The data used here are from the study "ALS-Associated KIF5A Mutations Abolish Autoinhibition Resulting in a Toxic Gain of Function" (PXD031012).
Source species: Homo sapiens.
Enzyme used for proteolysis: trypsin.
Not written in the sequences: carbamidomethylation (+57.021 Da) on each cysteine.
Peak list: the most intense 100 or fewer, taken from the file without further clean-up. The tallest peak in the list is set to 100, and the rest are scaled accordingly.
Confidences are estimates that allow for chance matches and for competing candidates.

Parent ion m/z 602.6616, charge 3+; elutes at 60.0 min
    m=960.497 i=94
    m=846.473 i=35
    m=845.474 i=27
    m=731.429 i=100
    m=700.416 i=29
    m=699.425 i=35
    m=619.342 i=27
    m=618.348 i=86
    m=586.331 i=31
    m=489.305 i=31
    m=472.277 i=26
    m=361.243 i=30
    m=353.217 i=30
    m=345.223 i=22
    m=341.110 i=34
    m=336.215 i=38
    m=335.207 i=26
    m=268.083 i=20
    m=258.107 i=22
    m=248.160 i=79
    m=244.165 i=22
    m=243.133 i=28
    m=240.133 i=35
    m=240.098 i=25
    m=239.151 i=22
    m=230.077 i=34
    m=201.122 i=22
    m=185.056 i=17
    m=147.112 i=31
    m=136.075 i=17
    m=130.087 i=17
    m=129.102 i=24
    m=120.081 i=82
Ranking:
1. QKISFLENNLEQLTK isolated at M+1: 0.90
Modified residues: none; Monoisotopic mass: 1803.9731 Da; Bonds covered: 8 of 14; Neutral mass: 1804.963 Da (M+1 peak); Residues the ladder does not order: Q1-E7
Peak labels: y6 731.429, y5 618.348, b2-18^2+ 120.081, y2 248.160, b7 846.473, b2-17 240.133, b6-18 699.425, y4 489.305, b5-18 586.331, y1 147.112, b3-17 353.217, y3 361.243, internal LE 243.133, y7 845.474, y4-17 472.277, internal EQ-18 240.098, y1-18 129.102, internal IS 201.122, internal EQ 258.107, b2-18 239.151, y1-17 130.087